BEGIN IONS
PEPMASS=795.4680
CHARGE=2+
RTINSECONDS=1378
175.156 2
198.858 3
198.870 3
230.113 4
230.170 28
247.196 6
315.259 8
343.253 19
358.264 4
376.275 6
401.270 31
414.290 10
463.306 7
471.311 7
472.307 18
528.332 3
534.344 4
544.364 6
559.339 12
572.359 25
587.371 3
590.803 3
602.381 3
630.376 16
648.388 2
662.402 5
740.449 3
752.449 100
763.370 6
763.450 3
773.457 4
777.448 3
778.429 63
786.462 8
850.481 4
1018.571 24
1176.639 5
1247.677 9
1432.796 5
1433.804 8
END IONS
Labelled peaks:
- 376.275: y(1)
- 463.306: y(2)
- 534.344: y(3)
- 662.402: y(5)
- 763.450: y(6)
- 850.481: y(7)
- 1018.571: y(9)
- 1176.639: y(11)
- 1247.677: y(12)
- 343.253: b(1)
- 414.290: b(2)
- 471.311: b(3)
- 572.359: b(4)
- 740.449: b(6)
- 358.264: y(1)-18
- 587.371: y(4)-18
- 315.259: a(1)
- 544.364: a(4)
- 786.462: p-18^2
- 230.113: AGT internal
- 230.170: whole tag
Plausible peptides:
#1 [TMT6plex]-IAGTPASTGAASK[TMT6plex], 0.99
Modifications: a TMT 6/10/11-plex tag on the N-terminus and a TMT 6/10/11-plex tag on K13 | Chemical formula: C63[13C]8H122N16[15N]2O22 | Theoretical neutral mass: 1588.9190 Da | Precursor mass error: +1.5 ppm | Share of listed intensity explained: 40% | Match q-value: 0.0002 | Protein match: Bacterioferritin (DQK91_16975, A0A6P1ZEG7) | Taxon: Oceanidesulfovibrio marinus

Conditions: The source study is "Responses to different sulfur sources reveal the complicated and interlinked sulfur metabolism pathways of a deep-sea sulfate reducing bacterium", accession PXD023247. This one is from Oceanidesulfovibrio marinus. Enzyme used for proteolysis: trypsin. MS/MS on Q Exactive Plus, fragmentation by HCD.